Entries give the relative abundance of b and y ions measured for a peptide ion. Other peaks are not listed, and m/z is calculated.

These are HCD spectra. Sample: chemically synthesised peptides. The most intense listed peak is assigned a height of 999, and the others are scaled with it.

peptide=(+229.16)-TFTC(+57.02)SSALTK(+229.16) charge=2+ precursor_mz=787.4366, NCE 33
331.218	839	b1
376.276	999	y1
477.323	789	y2
478.286	549	b2
579.334	400	b3
590.407	400	y3
661.445	240	y4
739.365	300	b4
748.477	320	y5
826.397	250	b5
835.509	460	y6
913.429	360	b6
984.466	529	b7
995.539	330	y7
1096.587	360	y8
1097.550	460	b8
1198.598	240	b9
1243.655	330	y9

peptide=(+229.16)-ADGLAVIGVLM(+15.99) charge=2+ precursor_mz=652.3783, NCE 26
166.053	509	y1
279.137	999	y2
301.207	10	b1
378.206	60	y3
416.234	30	b2
435.227	100	y4
548.311	150	y5
586.340	30	b4
647.380	20	y6
657.377	200	b5
756.445	549	b6
869.529	440	b7
926.551	669	b8
1025.619	749	b9
1138.703	250	b10

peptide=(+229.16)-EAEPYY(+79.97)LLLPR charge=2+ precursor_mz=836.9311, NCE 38
175.119	320	y1
272.172	999	y2
359.213	490	b1
385.256	200	y3
430.250	330	b2
498.340	70	y4
559.292	839	b3
611.424	50	y5
656.345	30	b4
819.409	220	b5
854.454	30	y6
1017.517	20	y7
1062.438	160	b6
1114.570	370	y8
1175.522	150	b7
1243.612	30	y9
1288.606	100	b8
1314.649	110	y10
1401.690	60	b9

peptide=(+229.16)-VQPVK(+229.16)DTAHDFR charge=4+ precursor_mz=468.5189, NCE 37
175.119	140	y1
287.640	410	y4^2
322.187	999	y2
323.159	40	y5^2
329.239	320	b1
373.683	60	y6^2
437.214	300	y3
457.297	959	b2
505.842	120	b5^2
517.296	20	b10^3
563.355	460	b6^2
574.273	240	y4
609.825	210	y8^2
613.879	220	b7^2
645.310	130	y5
649.398	130	b8^2
653.418	40	b4
659.359	40	y9^2
707.886	80	y10^2
746.358	100	y6
861.385	70	y7

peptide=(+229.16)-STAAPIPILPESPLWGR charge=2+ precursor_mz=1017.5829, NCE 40
175.119	150	y1
232.140	60	y2
317.202	290	b1
418.250	559	b2
489.287	999	b3
560.324	939	b4
628.357	170	y5
657.377	170	b5
715.389	320	y6
770.461	280	b6
844.431	20	y7
867.514	10	b7
941.484	230	y8
980.598	50	b8
1054.568	60	y9
1093.682	20	b9
1167.652	20	y10
1264.705	220	y11
1377.789	20	y12
1474.842	110	y13
1545.879	20	y14

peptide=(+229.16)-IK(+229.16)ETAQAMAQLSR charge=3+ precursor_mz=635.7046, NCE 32
175.119	416	y1
262.151	83	y2
343.254	250	b1
350.760	166	b2^2
415.281	666	b3^2
465.805	500	b4^2
501.323	583	b5^2
503.294	83	y4
565.353	833	b6^2
574.331	250	y5
600.871	999	b7^2
666.391	583	b8^2
701.910	583	b9^2
705.371	416	y6
765.939	666	b10^2
776.408	416	y7
781.930	416	y12^2
822.481	166	b11^2
865.997	333	b12^2
904.467	333	y8
975.504	250	y9
1001.640	83	b5
1076.552	250	y10
1205.594	166	y11